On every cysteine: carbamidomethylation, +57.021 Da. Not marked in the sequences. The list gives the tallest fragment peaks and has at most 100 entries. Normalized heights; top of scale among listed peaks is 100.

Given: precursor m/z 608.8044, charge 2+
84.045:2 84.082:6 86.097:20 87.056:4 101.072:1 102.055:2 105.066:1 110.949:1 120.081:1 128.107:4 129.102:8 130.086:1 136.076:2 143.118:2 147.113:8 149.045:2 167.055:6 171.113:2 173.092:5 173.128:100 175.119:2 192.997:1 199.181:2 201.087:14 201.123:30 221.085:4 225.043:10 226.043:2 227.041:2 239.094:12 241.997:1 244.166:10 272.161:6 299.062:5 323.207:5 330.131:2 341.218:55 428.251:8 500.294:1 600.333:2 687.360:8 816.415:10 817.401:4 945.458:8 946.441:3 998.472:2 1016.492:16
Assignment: SLAEQMSHVSK, probable, 90%
Chemical formula: C50H85N15O18S
Mass error: +2.0 ppm
Bonds covered: 4 of 10
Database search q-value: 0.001
Neutral mass: 1215.594 Da
Stretches of unproven order: S1-L2, Q5-S10
Assigned peaks: 84.045 imm. E-H2O; 84.082 imm. K-NH3; 86.097 imm. L/I; 101.072 imm. Q; 102.055 imm. E; 129.102 y1-H2O; 130.086 y1-NH3; 147.113 y1; 173.092 internal AE-CO; 173.128 a2; 201.087 internal AE; 201.123 b2; 244.166 a3; 272.161 b3; 816.415 y7; 945.458 y8; 998.472 y9-H2O; 1016.492 y9

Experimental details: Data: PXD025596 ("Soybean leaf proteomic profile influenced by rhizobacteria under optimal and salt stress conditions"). The sample is from Glycine max. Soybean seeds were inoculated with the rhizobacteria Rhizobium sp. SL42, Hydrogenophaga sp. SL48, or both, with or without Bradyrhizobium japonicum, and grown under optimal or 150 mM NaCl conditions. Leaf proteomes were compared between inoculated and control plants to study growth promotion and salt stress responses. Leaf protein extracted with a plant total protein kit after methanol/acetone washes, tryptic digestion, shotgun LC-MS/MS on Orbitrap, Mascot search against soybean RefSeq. Sample details: material: leaf; setting: growth chamber, vermiculite; time: 28 days after planting. Digestion protease: trypsin. What were the spectra measured on? Q Exactive HF.